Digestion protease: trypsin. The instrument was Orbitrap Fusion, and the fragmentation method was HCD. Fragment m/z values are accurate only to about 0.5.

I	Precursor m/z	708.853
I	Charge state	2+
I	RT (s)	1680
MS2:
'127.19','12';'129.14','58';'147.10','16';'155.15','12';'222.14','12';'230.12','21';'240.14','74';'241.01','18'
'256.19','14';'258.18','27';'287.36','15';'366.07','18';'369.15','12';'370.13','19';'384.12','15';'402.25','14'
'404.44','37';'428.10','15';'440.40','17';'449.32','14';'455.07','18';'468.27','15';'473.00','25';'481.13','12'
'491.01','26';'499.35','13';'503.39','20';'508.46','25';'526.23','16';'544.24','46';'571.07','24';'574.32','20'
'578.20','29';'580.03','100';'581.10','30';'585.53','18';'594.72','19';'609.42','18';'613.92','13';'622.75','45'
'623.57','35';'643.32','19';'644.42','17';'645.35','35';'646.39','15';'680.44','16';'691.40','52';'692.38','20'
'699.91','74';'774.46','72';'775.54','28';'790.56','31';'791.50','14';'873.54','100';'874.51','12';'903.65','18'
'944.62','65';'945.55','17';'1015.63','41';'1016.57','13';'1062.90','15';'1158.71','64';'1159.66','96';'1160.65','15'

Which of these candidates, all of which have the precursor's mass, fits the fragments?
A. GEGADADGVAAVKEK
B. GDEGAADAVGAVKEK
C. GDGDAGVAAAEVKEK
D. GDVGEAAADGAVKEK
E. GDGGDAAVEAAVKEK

E.

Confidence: 0.99
Peak labels: y8 873.54 | precursor-H2O++ 699.91 | y7 774.46 | y9 944.62 | y1-H2O 129.14 | b7 544.24 | y13++ 622.75 | y10 1015.63 | y3 404.44 | y6 645.35 | y7 13C 775.54 | y2-H2O 258.18 | y10++ 508.46 | b3 230.12 | y4 503.39 | y5 574.32 | b8 643.32 | y9 13C 945.55 | y14++ 680.44 | y1 147.10 | b7-H2O 526.23 | y6 13C 646.39 | b5-H2O 384.12 | b5 402.25 | y10 13C 1016.57 | y8 13C 874.51 | b2-H2O 155.15